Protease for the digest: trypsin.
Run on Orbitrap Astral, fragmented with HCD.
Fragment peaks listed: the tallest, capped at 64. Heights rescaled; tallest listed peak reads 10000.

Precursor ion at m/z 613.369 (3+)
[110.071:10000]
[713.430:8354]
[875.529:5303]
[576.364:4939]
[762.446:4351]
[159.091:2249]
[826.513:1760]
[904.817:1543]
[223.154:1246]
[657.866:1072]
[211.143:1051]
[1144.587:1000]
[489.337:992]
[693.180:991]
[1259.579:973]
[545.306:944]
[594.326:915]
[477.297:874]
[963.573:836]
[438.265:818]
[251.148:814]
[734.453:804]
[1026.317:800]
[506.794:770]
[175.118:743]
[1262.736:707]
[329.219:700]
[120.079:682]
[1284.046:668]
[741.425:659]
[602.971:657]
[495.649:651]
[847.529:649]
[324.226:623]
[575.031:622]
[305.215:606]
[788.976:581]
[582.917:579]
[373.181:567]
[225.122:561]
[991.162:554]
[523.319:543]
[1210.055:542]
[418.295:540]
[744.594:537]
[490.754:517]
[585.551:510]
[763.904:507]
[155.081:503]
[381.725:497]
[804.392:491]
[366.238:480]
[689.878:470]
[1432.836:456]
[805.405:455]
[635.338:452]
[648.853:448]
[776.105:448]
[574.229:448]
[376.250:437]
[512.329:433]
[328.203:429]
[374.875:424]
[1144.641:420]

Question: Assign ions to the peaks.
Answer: 175.12 is y_1 +R; 713.43 is y_6; 826.51 is y_7 +I; 963.57 is y_8 +H; 1262.74 is y_10 +WL; 1432.84 is y_12 +AV; 477.30 is b_2 +[TMTpro]-TA; 576.36 is b_3 +V; 762.45 is b_4 +W; 875.53 is b_5 +L; 506.79 is b_6^2 +H; 788.98 is b_11^2; 373.18 is y_3-NH3; 734.45 is a_4; 847.53 is a_5; 211.14 is int(IP); 223.15 is int(LH-CO); 251.15 is int(LH); 324.23 is int(IPI); 110.07 is imm(H); 159.09 is imm(W); 305.22 is cleaved tag

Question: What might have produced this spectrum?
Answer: [TMTpro]-TAVWLHIPILQSR
Assignment confidence: secure, 99%